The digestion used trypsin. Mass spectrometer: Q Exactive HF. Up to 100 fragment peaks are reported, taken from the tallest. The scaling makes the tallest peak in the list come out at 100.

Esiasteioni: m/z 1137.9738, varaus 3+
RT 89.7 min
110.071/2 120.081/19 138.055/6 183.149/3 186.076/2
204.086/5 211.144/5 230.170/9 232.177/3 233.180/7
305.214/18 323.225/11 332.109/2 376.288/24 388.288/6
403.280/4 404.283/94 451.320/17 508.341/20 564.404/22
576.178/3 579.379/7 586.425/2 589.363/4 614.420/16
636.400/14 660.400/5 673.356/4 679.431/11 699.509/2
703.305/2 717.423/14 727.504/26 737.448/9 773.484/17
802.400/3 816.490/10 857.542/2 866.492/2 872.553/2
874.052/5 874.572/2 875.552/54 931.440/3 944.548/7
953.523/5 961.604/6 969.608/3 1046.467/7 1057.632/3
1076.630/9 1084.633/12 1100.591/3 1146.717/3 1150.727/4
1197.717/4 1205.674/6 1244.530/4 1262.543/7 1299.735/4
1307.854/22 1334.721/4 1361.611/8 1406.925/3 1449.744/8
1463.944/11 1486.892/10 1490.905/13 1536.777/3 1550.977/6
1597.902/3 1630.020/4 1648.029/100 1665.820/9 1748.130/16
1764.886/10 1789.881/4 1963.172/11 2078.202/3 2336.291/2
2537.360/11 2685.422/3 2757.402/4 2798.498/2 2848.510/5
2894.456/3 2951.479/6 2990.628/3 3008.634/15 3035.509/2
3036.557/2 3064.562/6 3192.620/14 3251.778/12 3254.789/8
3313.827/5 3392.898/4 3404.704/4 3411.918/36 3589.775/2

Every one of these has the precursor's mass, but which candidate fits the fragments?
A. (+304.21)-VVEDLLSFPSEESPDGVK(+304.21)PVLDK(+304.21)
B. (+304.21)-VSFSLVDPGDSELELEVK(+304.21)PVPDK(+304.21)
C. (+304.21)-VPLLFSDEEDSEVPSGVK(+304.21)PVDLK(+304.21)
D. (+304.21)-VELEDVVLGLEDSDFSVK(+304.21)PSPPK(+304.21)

C, sequence (+304.21)-VPLLFSDEEDSEVPSGVK(+304.21)PVDLK(+304.21). How many b and y ions match? 9 for A, 3 for B, 30 for C and 3 for D.

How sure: very high
What each peak is: 120.081 immonium F | 183.149 internal PL-CO | 211.144 internal PL | 305.214 cleaved tag | 332.109 internal SDE | 376.288 a1+ | 404.283 b1+ | 451.320 y1+ | 564.404 y2+ | 586.425 a3+ | 614.420 b3+ | 673.356 internal PLLFSD | 679.431 y3+ | 699.509 a4+ | 727.504 b4+ | 773.484 internal PSGVK(+304.21) | 857.542 y5-H2O+ | 874.052 y11++ | 874.572 b5+ | 875.552 y5+ | 961.604 b6+ | 1076.630 b7+ | 1205.674 b8+ | 1307.854 y6+ | 1334.721 b9+ | 1406.925 y7+ | 1449.744 b10+ | 1463.944 y8+ | 1536.777 b11+ | 1550.977 y9+ | 1630.020 y10-H2O+ | 1648.029 y10+ | 1665.820 b12+ | 1764.886 b13+ | 1963.172 y13+ | 2078.202 y14+ | 2336.291 y16+ | 2537.360 b18+ | 2685.422 y19+ | 2798.498 y20+ | 2848.510 b21+ | 2990.628 y22-H2O+ | 3008.634 y22+ | 3411.918 precursor+